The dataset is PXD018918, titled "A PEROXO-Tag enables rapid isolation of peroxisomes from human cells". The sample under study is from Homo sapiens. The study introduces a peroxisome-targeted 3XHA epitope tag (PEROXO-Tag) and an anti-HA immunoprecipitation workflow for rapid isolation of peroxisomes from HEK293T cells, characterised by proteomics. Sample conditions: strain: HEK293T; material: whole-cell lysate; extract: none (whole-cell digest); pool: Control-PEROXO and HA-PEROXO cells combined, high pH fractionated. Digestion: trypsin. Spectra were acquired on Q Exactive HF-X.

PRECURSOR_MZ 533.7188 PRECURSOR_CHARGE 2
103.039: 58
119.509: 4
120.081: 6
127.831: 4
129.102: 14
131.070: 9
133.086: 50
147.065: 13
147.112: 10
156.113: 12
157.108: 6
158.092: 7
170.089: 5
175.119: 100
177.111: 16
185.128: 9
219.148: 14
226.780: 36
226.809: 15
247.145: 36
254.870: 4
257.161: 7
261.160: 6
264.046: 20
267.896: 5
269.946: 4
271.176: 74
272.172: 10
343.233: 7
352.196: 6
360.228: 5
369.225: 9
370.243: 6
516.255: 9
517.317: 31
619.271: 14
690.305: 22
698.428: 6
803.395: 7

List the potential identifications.
C[Methylthio]NLAC[Methylthio]TPPR (prob. 99%)

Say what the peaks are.
175.119	y1
690.305	y6
264.046	b2
619.271	y5
272.172	y2
369.225	y3
803.395	y7
158.092	y1-NH3
157.108	y1-H2O
352.196	y3-NH3

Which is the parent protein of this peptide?
Large proline-rich protein BAG6 (BAG6, P46379), residues 345 to 353.